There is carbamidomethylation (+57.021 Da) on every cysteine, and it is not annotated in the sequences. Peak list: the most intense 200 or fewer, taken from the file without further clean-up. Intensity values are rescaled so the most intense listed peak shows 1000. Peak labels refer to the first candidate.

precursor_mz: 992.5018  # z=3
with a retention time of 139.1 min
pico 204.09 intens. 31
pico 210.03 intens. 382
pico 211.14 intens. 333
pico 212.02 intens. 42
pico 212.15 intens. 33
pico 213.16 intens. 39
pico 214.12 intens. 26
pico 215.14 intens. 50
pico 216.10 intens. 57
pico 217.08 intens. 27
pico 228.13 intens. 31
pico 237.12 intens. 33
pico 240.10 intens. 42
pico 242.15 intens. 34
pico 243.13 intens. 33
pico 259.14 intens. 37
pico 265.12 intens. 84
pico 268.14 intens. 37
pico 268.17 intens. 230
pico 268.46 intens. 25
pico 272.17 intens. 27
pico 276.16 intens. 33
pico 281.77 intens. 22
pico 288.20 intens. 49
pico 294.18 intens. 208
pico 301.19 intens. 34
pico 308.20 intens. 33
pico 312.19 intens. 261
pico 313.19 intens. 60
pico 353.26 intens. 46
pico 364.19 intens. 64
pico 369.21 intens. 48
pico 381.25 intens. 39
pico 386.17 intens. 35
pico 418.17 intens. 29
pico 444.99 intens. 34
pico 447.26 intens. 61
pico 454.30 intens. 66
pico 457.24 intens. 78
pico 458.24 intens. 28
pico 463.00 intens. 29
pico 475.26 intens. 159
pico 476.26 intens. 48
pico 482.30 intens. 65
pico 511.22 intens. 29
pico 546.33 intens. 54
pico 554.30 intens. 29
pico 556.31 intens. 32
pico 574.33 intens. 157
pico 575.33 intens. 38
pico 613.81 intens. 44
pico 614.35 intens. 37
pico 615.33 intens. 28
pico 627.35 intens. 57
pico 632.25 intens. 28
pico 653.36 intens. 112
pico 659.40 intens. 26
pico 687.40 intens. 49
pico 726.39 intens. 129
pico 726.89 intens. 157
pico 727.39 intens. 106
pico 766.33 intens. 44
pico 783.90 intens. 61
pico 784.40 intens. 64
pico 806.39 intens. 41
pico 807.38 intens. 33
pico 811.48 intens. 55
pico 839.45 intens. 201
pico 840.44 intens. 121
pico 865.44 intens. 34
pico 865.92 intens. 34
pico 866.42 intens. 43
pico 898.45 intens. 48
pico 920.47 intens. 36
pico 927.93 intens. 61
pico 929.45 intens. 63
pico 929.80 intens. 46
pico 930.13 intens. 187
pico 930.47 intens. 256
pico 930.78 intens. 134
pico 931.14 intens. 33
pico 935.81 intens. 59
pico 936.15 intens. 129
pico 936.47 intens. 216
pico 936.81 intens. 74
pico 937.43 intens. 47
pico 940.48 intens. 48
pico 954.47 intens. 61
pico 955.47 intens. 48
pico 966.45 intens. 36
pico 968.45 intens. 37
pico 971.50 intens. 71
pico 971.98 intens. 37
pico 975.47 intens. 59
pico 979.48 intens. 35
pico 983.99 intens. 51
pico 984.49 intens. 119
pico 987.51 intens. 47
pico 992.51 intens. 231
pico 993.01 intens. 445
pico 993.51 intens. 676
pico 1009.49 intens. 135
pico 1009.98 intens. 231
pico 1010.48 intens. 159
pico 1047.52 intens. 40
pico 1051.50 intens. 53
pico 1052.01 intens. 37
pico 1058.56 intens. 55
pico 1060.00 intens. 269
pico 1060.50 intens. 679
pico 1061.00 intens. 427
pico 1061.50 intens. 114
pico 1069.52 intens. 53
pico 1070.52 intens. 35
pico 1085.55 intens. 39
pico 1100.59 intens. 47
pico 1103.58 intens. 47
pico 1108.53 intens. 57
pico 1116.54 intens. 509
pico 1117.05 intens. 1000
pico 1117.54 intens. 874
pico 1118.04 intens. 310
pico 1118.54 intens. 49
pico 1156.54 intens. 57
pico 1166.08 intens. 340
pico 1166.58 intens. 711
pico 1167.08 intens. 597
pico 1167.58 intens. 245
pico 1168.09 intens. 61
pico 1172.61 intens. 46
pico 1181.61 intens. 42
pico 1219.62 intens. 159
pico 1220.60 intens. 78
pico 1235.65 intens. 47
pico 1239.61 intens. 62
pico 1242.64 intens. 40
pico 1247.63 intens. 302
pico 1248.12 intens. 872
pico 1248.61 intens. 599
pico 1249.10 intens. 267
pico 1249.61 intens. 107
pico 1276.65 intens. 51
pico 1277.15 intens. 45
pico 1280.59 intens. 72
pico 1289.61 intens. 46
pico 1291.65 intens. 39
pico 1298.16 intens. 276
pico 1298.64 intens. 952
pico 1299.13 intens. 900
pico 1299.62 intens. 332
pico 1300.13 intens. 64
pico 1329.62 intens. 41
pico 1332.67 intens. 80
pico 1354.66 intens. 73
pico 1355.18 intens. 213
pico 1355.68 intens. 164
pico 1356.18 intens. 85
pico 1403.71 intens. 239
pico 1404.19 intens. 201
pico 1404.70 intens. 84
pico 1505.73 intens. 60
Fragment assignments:
1117.05 y18(2+) isotope
1117.54 y18(2+) 2nd isotope
1166.58 y19(2+) isotope
1060.50 b18-17(2+)
1167.08 y19(2+) 2nd isotope
1116.54 y18(2+)
1061.00 b18-17(2+) isotope
1166.08 y19(2+)
1118.04 y18(2+) 3rd isotope
1247.63 y20(2+)
1298.16 y21(2+)
1060.00 y17(2+)
312.19 internal-PLT
1167.58 y19(2+) 3rd isotope
992.51 precursor(3+)
268.17 b3
936.47 y8-18
294.18 internal-PLT-18
839.45 y7
1219.62 b21(2+)
475.26 internal-PLTY
726.89 y12(2+) isotope
574.33 internal-PLTYV
1009.49 y16(2+)
726.39 y12(2+)
840.44 y7 isotope
1061.50 b18-17(2+) 2nd isotope
727.39 y12(2+) 2nd isotope
1354.66 y22(2+)
454.30 a5
482.30 b5
784.40 y13(2+) isotope
364.19 internal-TYV
929.45 y15(2+)
954.47 y8
783.90 y13(2+)
313.19 internal-PLT isotope
935.81 y23(3+)
627.35 b6-18
1069.52 y9
1051.50 y9-18
955.47 y8 isotope
476.26 internal-PLTY isotope
937.43 y8-17
1100.59 b10-18
1289.61 y21-17(2+)
353.26 a4
381.25 b4
575.33 internal-PLTYV isotope
259.14 y2-17
920.47 y15-18(2+)
1070.52 y9 isotope
865.44 y14(2+)
276.16 y2
First choice: GLPLTYVITCQYDLLRDDGLMYVTR
Posterior probability: 99%
Lower-ranked matches: none found
Modifications: only the fixed ones
Formula: C133H211N33O40S2
Calculated monoisotopic mass: 2974.4933 Da
Mass error: -3.3 ppm
Share of listed intensity explained: 47%
Bonds covered: 17 of 24
Species: Homo sapiens
Neutral mass: 2974.484 Da
Order not fixed by the main ion series: G1-L2, L14-R16, G19-M21, Y22-V23, T24-R25

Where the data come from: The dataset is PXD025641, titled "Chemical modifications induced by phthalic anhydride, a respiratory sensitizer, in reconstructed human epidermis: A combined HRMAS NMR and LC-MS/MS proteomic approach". Sample: Homo sapiens. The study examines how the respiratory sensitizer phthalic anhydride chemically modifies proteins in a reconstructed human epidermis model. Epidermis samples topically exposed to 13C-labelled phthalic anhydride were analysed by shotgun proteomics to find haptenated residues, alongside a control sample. Recorded for this sample: material: reconstructed human epidermis. Digestion of the proteins employed trypsin. The spectra were recorded on Q Exactive HF.